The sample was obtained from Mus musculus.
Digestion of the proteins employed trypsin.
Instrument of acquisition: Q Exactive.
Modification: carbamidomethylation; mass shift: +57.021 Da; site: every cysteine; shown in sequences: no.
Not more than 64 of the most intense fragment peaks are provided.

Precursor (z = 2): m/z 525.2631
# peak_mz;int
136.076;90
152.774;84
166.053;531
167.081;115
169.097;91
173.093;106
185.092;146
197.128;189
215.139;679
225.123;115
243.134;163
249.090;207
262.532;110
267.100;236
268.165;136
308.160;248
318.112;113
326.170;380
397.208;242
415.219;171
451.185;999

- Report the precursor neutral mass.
  Evaluating 2 × (m/z − 1.00728) gives 1048.512 Da.

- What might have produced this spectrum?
  EITALAPSTM(+15.99) [very strong]

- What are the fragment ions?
  166.05 → y1
167.08 → int PS-H2O
169.10 → int AP
173.09 → int TA
185.09 → int PS
215.14 → a2
225.12 → b2-H2O
243.13 → b2
249.09 → y2-H2O
267.10 → y2
326.17 → b3-H2O
397.21 → b4-H2O
415.22 → b4
451.19 → y4

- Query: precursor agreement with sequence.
  The error is +0.6 ppm, given a calculated m/z of 525.2628.

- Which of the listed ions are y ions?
  y1, y2 and y4.

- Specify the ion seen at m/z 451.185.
  It is y4 at m/z 451.185: the last 4 residues (PSTM), charge 1+.